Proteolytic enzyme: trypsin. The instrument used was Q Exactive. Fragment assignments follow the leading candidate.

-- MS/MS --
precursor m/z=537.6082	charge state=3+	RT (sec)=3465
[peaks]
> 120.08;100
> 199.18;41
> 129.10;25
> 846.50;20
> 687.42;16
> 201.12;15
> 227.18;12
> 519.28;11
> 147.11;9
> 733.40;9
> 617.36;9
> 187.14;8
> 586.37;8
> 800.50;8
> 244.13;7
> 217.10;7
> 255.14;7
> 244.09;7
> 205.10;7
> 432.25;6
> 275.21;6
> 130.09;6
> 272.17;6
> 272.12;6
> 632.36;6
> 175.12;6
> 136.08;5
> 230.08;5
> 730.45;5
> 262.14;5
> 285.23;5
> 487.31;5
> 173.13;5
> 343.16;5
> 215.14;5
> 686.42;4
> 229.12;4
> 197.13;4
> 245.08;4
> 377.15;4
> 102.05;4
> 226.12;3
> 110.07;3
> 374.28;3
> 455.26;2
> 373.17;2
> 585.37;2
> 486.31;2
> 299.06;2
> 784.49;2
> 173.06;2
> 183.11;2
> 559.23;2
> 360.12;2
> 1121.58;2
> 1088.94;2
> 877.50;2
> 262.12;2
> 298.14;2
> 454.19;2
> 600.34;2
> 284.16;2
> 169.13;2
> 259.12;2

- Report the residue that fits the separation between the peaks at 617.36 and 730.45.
  That is a gap of 113.09, so it matches leucine or isoleucine (L/I) (residue mass 113.08).

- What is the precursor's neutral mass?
  1609.803 Da; that is (m/z − 1.00728) times 3.

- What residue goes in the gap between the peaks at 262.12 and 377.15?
  Subtraction gives 115.03, which matches the residue mass of aspartate (D) (115.03).

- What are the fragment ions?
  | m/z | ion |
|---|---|
| 102.05 | Imm-E |
| 120.08 | Imm-F |
| 129.10 | y1-H2O |
| 130.09 | y1-NH3 |
| 147.11 | y1 |
| 262.12 | b2 |
| 275.21 | y2 |
| 343.16 | int. NDL |
| 360.12 | b3-NH3 |
| 374.28 | y3 |
| 377.15 | b3 |
| 600.34 | y5-NH3 |
| 617.36 | y5 |
| 730.45 | y6 |
| 877.50 | y7 |
| 1121.58 | y9 |

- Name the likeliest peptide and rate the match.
  FNDLDEFINEVKK (99%)
Probably co-isolated: LIITLSGLDK (2+), giving b2 227.18, y2 262.14, y4 432.25, y5 519.28, y6 632.36, y8 846.50